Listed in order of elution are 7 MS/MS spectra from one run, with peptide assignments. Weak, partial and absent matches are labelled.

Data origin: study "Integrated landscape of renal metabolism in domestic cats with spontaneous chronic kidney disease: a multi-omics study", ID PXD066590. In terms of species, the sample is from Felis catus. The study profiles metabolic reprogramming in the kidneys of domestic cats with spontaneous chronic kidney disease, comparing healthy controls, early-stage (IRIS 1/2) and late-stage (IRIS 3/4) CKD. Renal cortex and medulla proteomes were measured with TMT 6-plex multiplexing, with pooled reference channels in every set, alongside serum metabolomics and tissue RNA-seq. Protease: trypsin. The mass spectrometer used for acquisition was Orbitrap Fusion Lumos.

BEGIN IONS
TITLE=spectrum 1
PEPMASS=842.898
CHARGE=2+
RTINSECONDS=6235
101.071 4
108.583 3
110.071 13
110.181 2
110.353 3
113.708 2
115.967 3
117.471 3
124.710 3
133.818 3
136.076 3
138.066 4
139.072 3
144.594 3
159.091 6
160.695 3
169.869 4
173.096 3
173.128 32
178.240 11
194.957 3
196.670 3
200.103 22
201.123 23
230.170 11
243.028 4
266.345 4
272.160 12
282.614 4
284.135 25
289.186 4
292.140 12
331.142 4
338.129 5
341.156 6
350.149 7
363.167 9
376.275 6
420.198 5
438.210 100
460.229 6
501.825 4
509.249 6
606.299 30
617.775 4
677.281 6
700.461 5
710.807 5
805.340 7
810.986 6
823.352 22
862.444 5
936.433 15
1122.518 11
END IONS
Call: SIAQYWLGC[Carbamidomethyl]PAPGHQ, probability 99%
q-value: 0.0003 | Observed mass: 1683.781 Da | Stretches of unproven order: S1-I2, Q4-Y5, G8-C9, H14-Q15
Assignments: {"y_2": 284.135, "y_3": 341.156, "y_4": 438.210, "y_5": 509.249, "y_6": 606.299, "y_8": 823.352, "y_9": 936.433, "y_10": 1122.518, "b_2": 201.123, "b_3": 272.160, "b_7": 862.444, "y_4-H2O": 420.198, "a_2": 173.128, "internal AQ": 200.103, "internal PGH": 292.140, "internal LGC[Carbamidomethyl]": 331.142, "internal YW": 350.149, "internal AQY": 363.167, "internal PAPGH": 460.229, "immonium Q": 101.071, "immonium H": 110.071, "immonium Y": 136.076, "immonium W": 159.091}

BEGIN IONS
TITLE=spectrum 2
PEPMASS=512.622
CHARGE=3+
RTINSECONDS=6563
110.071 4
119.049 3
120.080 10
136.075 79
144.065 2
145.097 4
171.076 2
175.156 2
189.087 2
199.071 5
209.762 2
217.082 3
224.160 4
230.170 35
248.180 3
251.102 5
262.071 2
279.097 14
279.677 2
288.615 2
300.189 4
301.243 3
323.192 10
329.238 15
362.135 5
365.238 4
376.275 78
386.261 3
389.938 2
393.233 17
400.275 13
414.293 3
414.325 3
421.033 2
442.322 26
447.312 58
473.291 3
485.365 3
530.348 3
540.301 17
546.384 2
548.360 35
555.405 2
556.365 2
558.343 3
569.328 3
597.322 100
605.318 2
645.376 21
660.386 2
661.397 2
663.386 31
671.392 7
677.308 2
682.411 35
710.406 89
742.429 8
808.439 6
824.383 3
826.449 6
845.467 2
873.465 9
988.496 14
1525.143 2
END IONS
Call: [TMT6plex]-YFGIYDTAK[TMT6plex], probability 99%
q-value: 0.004 | Observed mass: 1534.844 Da | Stretches of unproven order: none
Assignments: {"y_1": 376.275, "y_2": 447.312, "y_2^2": 224.160, "y_3": 548.360, "y_4": 663.386, "y_5": 826.449, "b_1": 393.233, "b_2": 540.301, "b_3": 597.322, "b_4": 710.406, "b_5": 873.465, "b_6": 988.496, "y_3-H2O": 530.348, "y_4-H2O": 645.376, "y_4-H2O^2": 323.192, "y_5-H2O": 808.439, "a_1": 365.238, "a_3": 569.328, "a_4": 682.411, "internal DT-CO": 189.087, "internal DT-H2O": 199.071, "internal DT": 217.082, "internal YD-CO": 251.102, "internal YD": 279.097, "immonium F": 120.080, "immonium Y": 136.075, "intact tag": 230.170}

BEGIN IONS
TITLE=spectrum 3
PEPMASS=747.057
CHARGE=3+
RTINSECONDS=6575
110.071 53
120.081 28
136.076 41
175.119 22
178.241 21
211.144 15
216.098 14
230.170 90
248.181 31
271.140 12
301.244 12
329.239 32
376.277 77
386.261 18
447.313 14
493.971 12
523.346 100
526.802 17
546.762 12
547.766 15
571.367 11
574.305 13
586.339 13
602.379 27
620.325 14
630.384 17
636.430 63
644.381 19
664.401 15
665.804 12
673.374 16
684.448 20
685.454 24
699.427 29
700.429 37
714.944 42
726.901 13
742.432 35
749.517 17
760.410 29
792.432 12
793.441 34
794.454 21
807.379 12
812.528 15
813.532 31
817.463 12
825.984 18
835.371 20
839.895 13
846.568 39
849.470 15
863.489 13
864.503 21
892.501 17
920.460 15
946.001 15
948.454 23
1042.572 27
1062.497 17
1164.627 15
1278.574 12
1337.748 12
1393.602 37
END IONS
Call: RDQANYSLNTDDPLIFK[TMT6plex], probability 99%
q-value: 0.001 | Observed mass: 2238.149 Da | Stretches of unproven order: R1-S7, T10-D11
Assignments: {"y_1": 376.277, "y_2": 523.346, "y_3": 636.430, "y_4": 749.517, "y_5": 846.568, "b_7": 835.371, "b_8": 948.454, "b_9": 1062.497, "b_11": 1278.574, "b_12": 1393.602, "a_7": 807.379, "a_8": 920.460, "immonium F": 120.081, "immonium Y": 136.076, "intact tag": 230.170}

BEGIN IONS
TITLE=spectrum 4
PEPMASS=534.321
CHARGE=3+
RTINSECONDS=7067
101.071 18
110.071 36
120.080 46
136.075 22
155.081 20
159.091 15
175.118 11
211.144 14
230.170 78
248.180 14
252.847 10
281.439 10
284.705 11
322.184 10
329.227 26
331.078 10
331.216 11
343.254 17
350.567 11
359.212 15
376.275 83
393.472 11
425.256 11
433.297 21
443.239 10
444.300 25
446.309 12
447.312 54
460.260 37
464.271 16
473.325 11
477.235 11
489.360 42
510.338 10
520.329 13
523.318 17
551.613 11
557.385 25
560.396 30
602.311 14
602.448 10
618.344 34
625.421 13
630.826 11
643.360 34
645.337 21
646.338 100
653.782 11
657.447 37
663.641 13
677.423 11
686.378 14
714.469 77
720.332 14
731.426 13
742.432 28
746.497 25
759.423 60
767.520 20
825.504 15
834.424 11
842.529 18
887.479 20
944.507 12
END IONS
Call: [TMT6plex]-ETWLQGPLK[TMT6plex]A, probability 99%
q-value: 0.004 | Observed mass: 1599.941 Da | Stretches of unproven order: K9-A10
Assignments: {"y_2": 447.312, "y_3": 560.396, "y_4": 657.447, "y_4^2": 329.227, "y_5": 714.469, "y_6": 842.529, "b_1": 359.212, "b_2": 460.260, "b_3": 646.338, "b_4": 759.423, "b_5": 887.479, "b_6": 944.507, "y_6-NH3": 825.504, "a_1": 331.216, "a_3": 618.344, "a_4": 731.426, "internal GPLK[TMT6plex]": 625.421, "immonium Q": 101.071, "immonium W": 159.091, "intact tag": 230.170}

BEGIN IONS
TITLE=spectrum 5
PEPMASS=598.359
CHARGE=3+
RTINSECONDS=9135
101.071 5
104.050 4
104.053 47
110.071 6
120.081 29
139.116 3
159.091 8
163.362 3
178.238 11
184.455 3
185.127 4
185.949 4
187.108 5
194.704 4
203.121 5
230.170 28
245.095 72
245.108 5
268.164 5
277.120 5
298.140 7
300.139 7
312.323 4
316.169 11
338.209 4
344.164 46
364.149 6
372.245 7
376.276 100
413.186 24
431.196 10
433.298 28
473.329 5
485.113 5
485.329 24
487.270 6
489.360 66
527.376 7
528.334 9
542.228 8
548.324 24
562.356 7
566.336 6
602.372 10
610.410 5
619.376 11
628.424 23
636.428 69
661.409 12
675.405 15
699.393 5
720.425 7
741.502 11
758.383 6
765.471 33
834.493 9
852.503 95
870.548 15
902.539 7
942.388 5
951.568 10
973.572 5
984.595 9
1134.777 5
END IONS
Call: [TMT6plex]-INAFVQAVTGWK[TMT6plex] with an M+1 precursor, probability 99%
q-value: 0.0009 | Observed mass: 1792.055 Da (M+1 peak) | Stretches of unproven order: I1-A3, V5-Q6
Assignments: {"y_1": 376.276, "y_2": 562.356, "y_3": 619.376, "y_4": 720.425, "b_3": 528.334, "b_4": 675.405, "b_6": 902.539, "b_7": 973.572, "immonium Q": 101.071, "immonium F": 120.081, "immonium W": 159.091, "intact tag": 230.170}

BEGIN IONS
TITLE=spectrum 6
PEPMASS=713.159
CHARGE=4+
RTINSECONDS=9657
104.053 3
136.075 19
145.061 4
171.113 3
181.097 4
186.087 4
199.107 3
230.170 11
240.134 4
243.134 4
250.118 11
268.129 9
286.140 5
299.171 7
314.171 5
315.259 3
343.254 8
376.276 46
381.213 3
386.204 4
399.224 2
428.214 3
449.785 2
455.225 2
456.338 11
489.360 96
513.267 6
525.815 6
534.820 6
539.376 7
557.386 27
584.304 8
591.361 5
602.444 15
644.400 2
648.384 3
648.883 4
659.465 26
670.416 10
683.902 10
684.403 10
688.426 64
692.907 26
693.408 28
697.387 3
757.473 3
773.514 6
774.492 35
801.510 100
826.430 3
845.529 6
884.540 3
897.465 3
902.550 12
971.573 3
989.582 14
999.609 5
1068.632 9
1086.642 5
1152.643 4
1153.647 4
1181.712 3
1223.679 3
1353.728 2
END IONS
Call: [TMT6plex]-IITMLPTSINAIEAYSGAN[Deamidated]GILK[TMT6plex], probability 99%
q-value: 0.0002 | Observed mass: 2848.607 Da | Stretches of unproven order: P6-T7, I9-E13
Assignments: {"y_1": 376.276, "y_2": 489.360, "y_3": 602.444, "y_4": 659.465, "y_5": 774.492, "y_6": 845.529, "y_7": 902.550, "y_8": 989.582, "y_9": 1152.643, "y_10": 1223.679, "b_1": 343.254, "b_2": 456.338, "b_3": 557.386, "b_4": 688.426, "b_5": 801.510, "b_7": 999.609, "b_8": 1086.642, "y_8-H2O": 971.573, "b_3-H2O": 539.376, "b_4-H2O": 670.416, "b_8-H2O": 1068.632, "b_9-H2O": 1181.712, "a_1": 315.259, "a_5": 773.514, "internal SG": 145.061, "internal GI": 171.113, "internal PT-H2O": 181.097, "internal NA": 186.087, "internal PT": 199.107, "internal IE": 243.134, "internal PTS-H2O": 268.129, "internal PTS": 286.140, "internal INA": 299.171, "internal AIE": 314.171, "internal SINA": 386.204, "internal LPTS": 399.224, "internal NAIE": 428.214, "internal PTSIN": 513.267, "internal PTSINA": 584.304, "immonium M": 104.053, "immonium Y": 136.075, "intact tag": 230.170, "y_9 iso1": 1153.647}

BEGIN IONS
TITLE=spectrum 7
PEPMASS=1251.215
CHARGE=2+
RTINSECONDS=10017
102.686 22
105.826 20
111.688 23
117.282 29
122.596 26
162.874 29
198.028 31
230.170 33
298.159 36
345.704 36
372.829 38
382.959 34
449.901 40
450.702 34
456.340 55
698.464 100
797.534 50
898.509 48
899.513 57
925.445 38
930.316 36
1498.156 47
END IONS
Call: [TMT6plex]-LLLEVTYEAILDGGINPATLR with an M+1 precursor, probability 60%
Observed mass: 2500.415 Da (M+1 peak)
Assignments: {"y_9": 898.509, "b_2": 456.340, "b_4": 698.464, "b_5": 797.534, "intact tag": 230.170, "y_9 iso1": 899.513}